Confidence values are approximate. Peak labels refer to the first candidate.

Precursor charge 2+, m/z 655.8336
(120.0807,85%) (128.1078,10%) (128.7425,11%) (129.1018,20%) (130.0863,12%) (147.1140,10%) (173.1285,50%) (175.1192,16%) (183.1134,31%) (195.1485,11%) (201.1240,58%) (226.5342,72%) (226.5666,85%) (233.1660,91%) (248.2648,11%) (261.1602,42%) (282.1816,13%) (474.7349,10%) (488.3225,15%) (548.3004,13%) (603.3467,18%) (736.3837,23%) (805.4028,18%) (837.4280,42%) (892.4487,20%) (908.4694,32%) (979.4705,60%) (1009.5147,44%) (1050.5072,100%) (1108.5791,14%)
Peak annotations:
y1 +R: 175.12
y4 +LTV: 488.32
y5 +D: 603.35
y7 +SD: 805.40
y9 +SS: 979.47
y10 +A: 1050.51
b2 +FL: 261.16
a2: 233.17
internal-TV-CO: 173.13
internal-TV-H2O: 183.11
internal-TV: 201.12
immonium F: 120.08
Matches:
#1 FLASSSDDLTVR, 0.99
Mods: none; Molecular formula: C56H91N15O21; Calculated monoisotopic mass: 1309.6514 Da; Matched intensity: 56%; Cleavages seen: 6 of 11; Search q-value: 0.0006; Observed mass: 1309.653 Da; Order taken from the database: F1-L2, S6-D7, L9-V11

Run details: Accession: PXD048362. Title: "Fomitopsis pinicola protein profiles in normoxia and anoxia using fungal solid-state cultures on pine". Biological source: Fomitopsis pinicola. The proteins were cleaved with trypsin. For these measurements the instrument was Orbitrap Exploris 480.